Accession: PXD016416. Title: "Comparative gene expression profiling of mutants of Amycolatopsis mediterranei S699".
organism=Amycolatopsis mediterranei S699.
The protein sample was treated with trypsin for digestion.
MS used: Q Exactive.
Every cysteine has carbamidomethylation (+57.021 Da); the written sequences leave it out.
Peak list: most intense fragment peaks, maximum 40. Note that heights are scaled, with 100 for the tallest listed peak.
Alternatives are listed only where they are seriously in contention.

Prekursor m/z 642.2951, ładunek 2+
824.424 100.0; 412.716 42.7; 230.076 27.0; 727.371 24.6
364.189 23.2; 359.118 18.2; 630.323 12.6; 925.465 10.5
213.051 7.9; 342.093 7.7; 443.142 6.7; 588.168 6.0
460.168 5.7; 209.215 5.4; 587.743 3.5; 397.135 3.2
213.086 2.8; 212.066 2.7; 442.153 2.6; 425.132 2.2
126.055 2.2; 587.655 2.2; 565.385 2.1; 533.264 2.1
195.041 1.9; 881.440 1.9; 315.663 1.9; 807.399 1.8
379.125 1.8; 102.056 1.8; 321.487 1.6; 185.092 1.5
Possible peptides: {"DNETPPPSEAAR": "very high"}
Mods: none | Calculated monoisotopic mass: 1282.5790 Da | Precursor mass error: -2.6 ppm | Bond coverage: 6 of 11 | Protein match: Uncharacterized protein (RAM_00205, A0A9R0NQ32) | Protein positions: 54-65 | Neutral mass: 1282.576 Da | Peptide ends: one end was not made by the enzyme | Order taken from the database: D1-N2, S8-R12
Fragment assignments: 102.056 [immonium E], 185.092 [PS internal], 212.066 [b2-H2O], 213.051 [b2-NH3], 230.076 [b2], 315.663 [y6²⁺], 342.093 [b3-NH3], 359.118 [b3], 364.189 [y7²⁺], 412.716 [y8²⁺], 442.153 [b4-H2O], 443.142 [b4-NH3], 460.168 [b4], 533.264 [y5], 630.323 [y6], 727.371 [y7], 807.399 [y8-NH3], 824.424 [y8], 925.465 [y9]